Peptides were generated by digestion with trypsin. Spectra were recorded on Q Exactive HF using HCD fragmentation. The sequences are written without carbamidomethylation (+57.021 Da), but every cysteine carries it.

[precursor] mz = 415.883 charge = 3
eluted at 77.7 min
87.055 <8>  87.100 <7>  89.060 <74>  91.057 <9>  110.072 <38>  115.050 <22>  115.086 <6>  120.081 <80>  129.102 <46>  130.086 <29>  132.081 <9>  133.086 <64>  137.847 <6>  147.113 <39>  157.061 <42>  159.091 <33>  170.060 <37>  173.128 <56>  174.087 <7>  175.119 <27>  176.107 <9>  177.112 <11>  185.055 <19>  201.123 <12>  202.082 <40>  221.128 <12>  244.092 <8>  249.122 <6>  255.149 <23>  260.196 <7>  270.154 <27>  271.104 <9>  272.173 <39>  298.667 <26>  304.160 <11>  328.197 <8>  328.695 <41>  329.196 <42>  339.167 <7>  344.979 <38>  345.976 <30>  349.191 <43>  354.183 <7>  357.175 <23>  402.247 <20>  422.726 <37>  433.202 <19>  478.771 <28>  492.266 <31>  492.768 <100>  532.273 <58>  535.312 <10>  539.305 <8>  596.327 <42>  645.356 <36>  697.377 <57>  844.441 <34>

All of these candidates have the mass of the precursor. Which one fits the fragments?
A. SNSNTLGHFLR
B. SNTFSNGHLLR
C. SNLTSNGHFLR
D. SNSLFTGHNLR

Answer: D (SNSLFTGHNLR).

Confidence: 0.99
Peak assignments: Imm-F at 120.081; y6 at 697.377; y6(2+) at 349.191; y5 at 596.327; b2 at 202.082; Imm-H at 110.072; y7(2+) at 422.726; y7 at 844.441; y4(2+) at 270.154; y1 at 175.119; y5(2+) at 298.667; y3 at 402.247; b2-NH3 at 185.055; b3-H2O at 271.104; Imm-N at 87.055; y4 at 539.305; a2 at 174.087